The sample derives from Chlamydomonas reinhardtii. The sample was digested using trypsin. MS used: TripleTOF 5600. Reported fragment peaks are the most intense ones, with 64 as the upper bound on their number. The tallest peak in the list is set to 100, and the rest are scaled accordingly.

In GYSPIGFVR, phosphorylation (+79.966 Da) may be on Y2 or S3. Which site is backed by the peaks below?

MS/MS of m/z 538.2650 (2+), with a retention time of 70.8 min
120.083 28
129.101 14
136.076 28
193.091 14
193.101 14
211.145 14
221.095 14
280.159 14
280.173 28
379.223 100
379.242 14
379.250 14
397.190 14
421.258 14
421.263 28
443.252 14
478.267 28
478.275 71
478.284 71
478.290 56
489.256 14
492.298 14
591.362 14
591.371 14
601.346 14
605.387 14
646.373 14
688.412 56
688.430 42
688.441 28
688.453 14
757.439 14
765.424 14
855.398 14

When tested against b(2) at 221.095 and y(7) at 855.398, the placement at S3 holds and the placement at Y2 does not. The site is S3, that is, GYS[Phospho]PIGFVR.

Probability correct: 90%
Interpreted peaks: 120.083 F immonium; 136.076 Y immonium; 211.145 internal PI; 221.095 b(2); 379.223 y(7)-H3PO4++; 421.258 y(3); 478.275 y(4); 489.256 prec-H3PO4++; 591.362 y(5); 688.412 y(6); 757.439 y(7)-H3PO4; 855.398 y(7)